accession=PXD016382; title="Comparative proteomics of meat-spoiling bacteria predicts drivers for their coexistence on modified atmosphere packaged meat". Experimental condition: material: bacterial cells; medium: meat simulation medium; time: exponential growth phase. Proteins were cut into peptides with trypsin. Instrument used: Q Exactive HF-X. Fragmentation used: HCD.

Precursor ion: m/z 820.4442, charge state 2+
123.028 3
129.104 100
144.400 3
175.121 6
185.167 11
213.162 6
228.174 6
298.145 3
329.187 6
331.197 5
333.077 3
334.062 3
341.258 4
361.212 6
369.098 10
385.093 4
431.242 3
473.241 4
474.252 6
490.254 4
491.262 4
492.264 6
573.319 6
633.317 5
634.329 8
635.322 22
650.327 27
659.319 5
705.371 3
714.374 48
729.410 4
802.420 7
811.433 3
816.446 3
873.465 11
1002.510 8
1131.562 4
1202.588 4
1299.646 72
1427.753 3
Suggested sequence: LVKPAEEGSGVAAGGAAR [90%]
Mods: none
Chemical formula: C69H118N22O24
Calculated monoisotopic mass: 1638.8689 Da
Mass error: +3.0 ppm
Matched intensity: 52%
Bonds covered: 11 of 17
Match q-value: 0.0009
Neutral mass: 1638.874 Da
Cleavage: one end was not made by the enzyme
Order not shown by the fragments: L1-V2, G10-V11, G14-A17
Peak identities:
123.028 3 n/a
129.104 100 n/a
144.400 3 n/a
175.121 6 y_1
185.167 11 a_2
213.162 6 b_2
228.174 6 internal VK
298.145 3 internal PAE
329.187 6 n/a
331.197 5 n/a
333.077 3 n/a
334.062 3 n/a
341.258 4 b_3
361.212 6 n/a
369.098 10 n/a
385.093 4 n/a
431.242 3 y_5
473.241 4 n/a
474.252 6 n/a
490.254 4 n/a
491.262 4 n/a
492.264 6 n/a
573.319 6 y_7
633.317 5 n/a
634.329 8 n/a
635.322 22 n/a
650.327 27 y_15 2+
659.319 5 n/a
705.371 3 y_16-H2O 2+
714.374 48 y_16 2+
729.410 4 y_9
802.420 7 n/a
811.433 3 n/a
816.446 3 y_10
873.465 11 y_11
1002.510 8 y_12
1131.562 4 y_13
1202.588 4 y_14
1299.646 72 y_15
1427.753 3 y_16